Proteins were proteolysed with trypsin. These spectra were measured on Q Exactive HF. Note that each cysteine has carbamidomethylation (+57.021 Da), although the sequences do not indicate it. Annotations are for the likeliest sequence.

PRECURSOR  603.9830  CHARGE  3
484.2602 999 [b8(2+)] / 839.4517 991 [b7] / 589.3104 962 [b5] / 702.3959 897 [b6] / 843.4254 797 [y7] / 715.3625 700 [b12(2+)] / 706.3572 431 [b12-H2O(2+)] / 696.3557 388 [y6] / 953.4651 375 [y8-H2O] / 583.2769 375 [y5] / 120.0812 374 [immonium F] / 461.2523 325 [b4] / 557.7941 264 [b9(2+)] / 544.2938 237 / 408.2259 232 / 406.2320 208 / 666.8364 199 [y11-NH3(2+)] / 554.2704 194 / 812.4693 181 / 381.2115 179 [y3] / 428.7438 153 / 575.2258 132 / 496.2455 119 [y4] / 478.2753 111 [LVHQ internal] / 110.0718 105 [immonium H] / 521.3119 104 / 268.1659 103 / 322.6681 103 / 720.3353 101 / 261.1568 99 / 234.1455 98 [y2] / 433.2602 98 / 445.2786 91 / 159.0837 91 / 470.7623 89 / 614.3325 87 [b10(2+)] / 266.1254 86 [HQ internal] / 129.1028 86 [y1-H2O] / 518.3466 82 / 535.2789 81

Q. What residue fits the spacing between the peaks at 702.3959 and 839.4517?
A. The interval measures 137.0558 and matches histidine (H), residue mass 137.0589.

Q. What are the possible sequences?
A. (pyro)-QLVHQIHQFLSDFSK, almost certain

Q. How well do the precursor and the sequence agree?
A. The theoretical value, m/z 603.9809, yields a relative error of +3.4 ppm.

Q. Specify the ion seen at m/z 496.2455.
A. m/z 496.2455: y4, the last 4 residues (DFSK), charge 1+.

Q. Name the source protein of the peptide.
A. peptidylprolyl isomerase (BN1205_099250, B6K996, Toxoplasma gondii), residues 564 to 578.